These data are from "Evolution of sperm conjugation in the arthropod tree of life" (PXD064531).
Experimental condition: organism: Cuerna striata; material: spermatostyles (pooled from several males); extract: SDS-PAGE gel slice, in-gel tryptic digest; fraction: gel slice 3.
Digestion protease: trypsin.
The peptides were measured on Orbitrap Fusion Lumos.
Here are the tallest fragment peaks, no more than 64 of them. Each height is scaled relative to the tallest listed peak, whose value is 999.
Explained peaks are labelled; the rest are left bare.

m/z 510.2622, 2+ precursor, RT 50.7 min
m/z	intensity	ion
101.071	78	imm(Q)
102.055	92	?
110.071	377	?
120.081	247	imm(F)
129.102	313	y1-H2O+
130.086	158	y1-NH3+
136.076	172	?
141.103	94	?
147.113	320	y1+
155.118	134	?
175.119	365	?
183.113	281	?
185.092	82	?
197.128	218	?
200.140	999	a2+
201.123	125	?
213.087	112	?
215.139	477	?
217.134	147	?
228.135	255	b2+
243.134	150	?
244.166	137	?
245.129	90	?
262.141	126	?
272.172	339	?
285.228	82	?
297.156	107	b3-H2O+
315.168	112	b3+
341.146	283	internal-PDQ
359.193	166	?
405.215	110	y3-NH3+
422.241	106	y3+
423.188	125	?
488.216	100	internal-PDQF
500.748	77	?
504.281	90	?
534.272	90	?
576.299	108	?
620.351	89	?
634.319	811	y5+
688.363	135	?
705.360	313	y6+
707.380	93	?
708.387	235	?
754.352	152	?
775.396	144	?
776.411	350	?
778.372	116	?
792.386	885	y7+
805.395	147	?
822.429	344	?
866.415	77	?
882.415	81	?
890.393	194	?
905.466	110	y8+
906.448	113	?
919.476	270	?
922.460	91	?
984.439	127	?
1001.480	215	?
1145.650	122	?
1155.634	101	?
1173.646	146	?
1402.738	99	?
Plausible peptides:
- NLSAPDQFK (prob. 99%)
Monoisotopic mass: 1018.5084 Da
Matched intensity: 41%
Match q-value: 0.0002
Residues whose order the peaks leave open: P5-D6, Q7-F8